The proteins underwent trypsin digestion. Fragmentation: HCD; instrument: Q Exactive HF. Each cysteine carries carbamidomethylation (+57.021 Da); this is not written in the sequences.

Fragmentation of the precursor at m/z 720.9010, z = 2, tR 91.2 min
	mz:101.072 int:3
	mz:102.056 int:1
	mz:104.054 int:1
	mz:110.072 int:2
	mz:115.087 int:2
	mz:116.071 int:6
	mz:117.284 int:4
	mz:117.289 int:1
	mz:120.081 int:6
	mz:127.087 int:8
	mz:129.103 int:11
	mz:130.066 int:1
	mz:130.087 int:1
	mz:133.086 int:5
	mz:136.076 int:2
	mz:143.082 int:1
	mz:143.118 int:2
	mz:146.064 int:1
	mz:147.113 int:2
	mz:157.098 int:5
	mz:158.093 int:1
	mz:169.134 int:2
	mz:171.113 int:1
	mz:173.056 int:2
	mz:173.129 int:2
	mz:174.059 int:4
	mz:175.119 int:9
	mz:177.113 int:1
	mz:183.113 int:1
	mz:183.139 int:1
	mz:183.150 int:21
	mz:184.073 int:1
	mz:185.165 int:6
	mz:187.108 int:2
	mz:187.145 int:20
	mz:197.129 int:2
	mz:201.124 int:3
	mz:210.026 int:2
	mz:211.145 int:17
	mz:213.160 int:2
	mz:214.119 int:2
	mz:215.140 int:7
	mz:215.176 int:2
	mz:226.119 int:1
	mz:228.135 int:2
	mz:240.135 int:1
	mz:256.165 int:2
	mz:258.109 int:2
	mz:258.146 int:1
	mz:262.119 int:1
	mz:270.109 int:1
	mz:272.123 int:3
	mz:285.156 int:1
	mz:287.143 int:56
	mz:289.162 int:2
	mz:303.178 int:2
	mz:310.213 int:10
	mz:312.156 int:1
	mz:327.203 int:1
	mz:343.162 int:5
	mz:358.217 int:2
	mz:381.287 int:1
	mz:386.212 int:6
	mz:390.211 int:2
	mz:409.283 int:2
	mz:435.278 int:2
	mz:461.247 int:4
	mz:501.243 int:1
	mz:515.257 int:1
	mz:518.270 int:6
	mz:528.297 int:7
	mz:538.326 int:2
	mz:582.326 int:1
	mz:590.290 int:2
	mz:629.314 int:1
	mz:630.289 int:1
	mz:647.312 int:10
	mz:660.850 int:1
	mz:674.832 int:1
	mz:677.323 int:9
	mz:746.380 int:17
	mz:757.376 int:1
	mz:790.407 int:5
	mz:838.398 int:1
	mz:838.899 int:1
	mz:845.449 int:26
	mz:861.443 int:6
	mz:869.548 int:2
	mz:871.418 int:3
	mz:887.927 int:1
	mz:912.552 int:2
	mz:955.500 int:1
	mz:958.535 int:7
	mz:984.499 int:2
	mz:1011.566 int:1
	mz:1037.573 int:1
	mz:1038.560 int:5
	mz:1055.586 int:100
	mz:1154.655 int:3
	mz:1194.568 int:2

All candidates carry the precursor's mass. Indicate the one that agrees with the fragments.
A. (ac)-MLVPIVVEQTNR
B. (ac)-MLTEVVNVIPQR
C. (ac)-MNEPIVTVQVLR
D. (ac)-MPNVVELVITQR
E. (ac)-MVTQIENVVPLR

Answer: A

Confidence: almost certain
Matched peaks: 175.119: y1 | 289.162: y2 | 390.211: y3 | 518.270: y4 | 647.312: y5 | 746.380: y6 | 845.449: y7 | 958.535: y8 | 1055.586: y9 | 528.297: y9++ | 1154.655: y10 | 174.059: b1 | 287.143: b2 | 386.212: b3 | 158.093: y1-NH3 | 501.243: y4-NH3 | 630.289: y5-NH3 | 1037.573: y9-H2O | 1038.560: y9-NH3 | 146.064: a1 | 358.217: a3 | 169.134: internal-VP-CO | 183.150: internal-PI-CO | 185.165: internal-LV-CO | 197.129: internal-VP | 211.145: internal-PI | 213.160: internal-LV | 258.109: internal-EQ | 310.213: internal-LVP | 409.283: internal-VPIV | 538.326: internal-PIVVE | 101.072: immonium Q | 102.056: immonium E | 104.054: immonium M